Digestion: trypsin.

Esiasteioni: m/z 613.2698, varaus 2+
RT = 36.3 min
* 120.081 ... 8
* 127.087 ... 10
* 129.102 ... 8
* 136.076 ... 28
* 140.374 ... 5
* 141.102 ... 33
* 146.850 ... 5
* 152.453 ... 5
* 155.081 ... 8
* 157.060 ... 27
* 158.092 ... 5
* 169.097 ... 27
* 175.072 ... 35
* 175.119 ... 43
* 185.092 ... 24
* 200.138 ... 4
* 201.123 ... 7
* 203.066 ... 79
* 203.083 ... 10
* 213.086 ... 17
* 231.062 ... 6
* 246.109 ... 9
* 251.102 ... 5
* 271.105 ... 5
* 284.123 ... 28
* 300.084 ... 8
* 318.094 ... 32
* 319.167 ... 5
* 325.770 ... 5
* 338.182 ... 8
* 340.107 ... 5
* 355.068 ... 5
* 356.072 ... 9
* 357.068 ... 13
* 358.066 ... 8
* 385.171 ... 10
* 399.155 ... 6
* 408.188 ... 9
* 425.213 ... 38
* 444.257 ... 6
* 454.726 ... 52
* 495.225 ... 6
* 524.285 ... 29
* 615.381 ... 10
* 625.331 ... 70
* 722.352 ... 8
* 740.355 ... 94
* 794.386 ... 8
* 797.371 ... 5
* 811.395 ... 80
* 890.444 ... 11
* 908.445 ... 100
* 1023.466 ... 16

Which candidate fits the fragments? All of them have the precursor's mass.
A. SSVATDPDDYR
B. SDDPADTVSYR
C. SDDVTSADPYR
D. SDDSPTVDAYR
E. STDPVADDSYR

Selected: B, SDDPADTVSYR. In terms of matched b and y ions, the counts are 3 for A, 12 for B, 7 for C, 7 for D and 3 for E.

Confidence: almost certain
Fragment ions: y_8 at 908.445, y_6 at 740.355, y_7 at 811.395, b_2 at 203.066, y_5 at 625.331, y_8++ at 454.726, y_1 at 175.119, y_3 at 425.213, a_2 at 175.072, internal PA-CO at 141.102, b_3 at 318.094, y_4 at 524.285, imm Y at 136.076, internal DPA at 284.123, internal PA at 169.097, internal DP-CO at 185.092, internal DP at 213.086, y_9 at 1023.466, y_8-H2O at 890.444, internal PADT at 385.171, y_3-NH3 at 408.188, b_3-H2O at 300.084, y_2 at 338.182, y_6-H2O at 722.352, internal TV at 201.123, internal DD at 231.062, internal SY at 251.102, y_1-NH3 at 158.092